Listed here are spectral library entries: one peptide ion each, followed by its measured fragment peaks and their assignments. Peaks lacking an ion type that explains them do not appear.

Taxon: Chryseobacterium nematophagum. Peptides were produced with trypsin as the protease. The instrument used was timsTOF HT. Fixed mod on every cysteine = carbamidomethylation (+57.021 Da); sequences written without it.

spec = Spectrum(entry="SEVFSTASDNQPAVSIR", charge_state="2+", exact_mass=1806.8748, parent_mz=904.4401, peaks=[(316.150, 192, "b3"), (375.235, 433, "y3"), (463.219, 129, "b4"), (474.299, 58, "y4"), (532.242, 48, "b5-H2O"), (545.343, 60, "y5"), (550.251, 109, "b5"), (633.290, 137, "b6-H2O"), (642.395, 999, "y6"), (704.325, 184, "b7-H2O"), (722.334, 115, "b7"), (770.454, 145, "y7"), (796.410, 66, "y15^2+"), (809.367, 58, "b8"), (884.498, 139, "y8"), (895.446, 51, "precursor-H2O^2+"), (999.521, 175, "y9"), (1038.437, 50, "b10"), (1086.555, 497, "y10"), (1157.588, 242, "y11"), (1166.498, 236, "b11"), (1258.644, 169, "y12"), (1345.672, 178, "y13"), (1433.652, 40, "b14"), (1475.722, 46, "y14-NH3"), (1492.737, 52, "y14"), (1807.886, 471, "precursor")])
Posterior probability: 99%